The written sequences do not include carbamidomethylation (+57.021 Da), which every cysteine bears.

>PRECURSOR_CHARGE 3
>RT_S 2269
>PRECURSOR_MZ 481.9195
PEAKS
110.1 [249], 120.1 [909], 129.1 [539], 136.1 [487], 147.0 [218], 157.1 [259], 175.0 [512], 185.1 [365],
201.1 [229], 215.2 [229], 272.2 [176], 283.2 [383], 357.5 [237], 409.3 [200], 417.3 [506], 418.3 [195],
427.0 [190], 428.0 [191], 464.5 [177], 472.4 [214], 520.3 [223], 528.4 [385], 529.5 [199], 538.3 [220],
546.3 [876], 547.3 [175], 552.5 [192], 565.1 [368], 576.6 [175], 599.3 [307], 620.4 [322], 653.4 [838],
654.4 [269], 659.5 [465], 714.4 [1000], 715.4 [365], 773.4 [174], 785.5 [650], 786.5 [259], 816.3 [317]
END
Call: LREAEDALEIER
Est. probability: 99%
Modified residues: none
Calculated monoisotopic mass: 1442.7365 Da
From protein: Centrosome-associated protein CEP250L1 (CEP250L1, S8F3G6)
Protein's organism: Toxoplasma gondii
Measured neutral mass: 1442.737 Da
Ions assigned:
y1-H2O	157.1
y1	175.0
y3	417.3
y3 isotope	418.3
y4	546.3
y4 isotope	547.3
b5	599.3
y5	659.5
b6	714.4
b6 isotope	715.4
b7	785.5
b7 isotope	786.5

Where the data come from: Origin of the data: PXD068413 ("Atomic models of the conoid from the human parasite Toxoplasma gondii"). The sample material stems from Toxoplasma gondii. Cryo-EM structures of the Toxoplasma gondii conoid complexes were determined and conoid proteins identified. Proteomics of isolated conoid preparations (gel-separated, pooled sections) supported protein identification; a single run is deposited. The proteins underwent trypsin digestion. Acquisition was done on Orbitrap Eclipse. Fragments were measured at unit resolution, so match them within 0.5 m/z.